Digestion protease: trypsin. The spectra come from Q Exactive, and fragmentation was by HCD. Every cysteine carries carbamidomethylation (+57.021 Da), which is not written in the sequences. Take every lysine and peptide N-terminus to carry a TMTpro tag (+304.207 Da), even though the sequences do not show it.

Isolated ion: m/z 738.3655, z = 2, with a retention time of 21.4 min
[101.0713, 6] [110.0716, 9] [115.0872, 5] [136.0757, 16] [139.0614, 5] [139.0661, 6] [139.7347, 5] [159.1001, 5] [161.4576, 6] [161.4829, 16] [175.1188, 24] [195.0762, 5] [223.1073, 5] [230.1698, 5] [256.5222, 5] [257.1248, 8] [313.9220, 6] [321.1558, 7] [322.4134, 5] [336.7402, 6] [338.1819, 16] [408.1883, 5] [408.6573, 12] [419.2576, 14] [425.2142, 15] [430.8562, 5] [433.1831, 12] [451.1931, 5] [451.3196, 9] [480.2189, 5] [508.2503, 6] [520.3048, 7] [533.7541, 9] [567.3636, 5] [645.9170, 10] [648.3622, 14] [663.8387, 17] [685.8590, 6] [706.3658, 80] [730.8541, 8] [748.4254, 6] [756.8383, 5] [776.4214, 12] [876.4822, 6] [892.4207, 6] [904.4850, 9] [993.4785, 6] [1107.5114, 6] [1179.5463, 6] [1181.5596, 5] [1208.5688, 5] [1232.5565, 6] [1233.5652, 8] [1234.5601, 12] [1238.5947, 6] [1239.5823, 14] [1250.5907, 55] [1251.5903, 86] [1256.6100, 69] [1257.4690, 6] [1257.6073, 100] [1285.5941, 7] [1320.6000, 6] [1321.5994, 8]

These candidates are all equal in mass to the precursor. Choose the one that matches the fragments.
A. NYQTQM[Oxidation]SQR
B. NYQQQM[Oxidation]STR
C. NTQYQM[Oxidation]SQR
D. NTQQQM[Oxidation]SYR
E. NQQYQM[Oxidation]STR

Candidate D, NTQQQM[Oxidation]SYR.

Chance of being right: 99%
Peak labels: immonium Q 101.0713, immonium Y 136.0757, y1 175.1188, y2-NH3 321.1558, y2 338.1819, y3-NH3 408.1883, b1 419.2576, y3 425.2142, y4-CH4SO 508.2503, b2 520.3048, b3 648.3622, parent-CH4SO^2 706.3658, a4 748.4254, b4 776.4214, a5 876.4822, y7-CH4SO 892.4207, b5 904.4850, y8-CH4SO 993.4785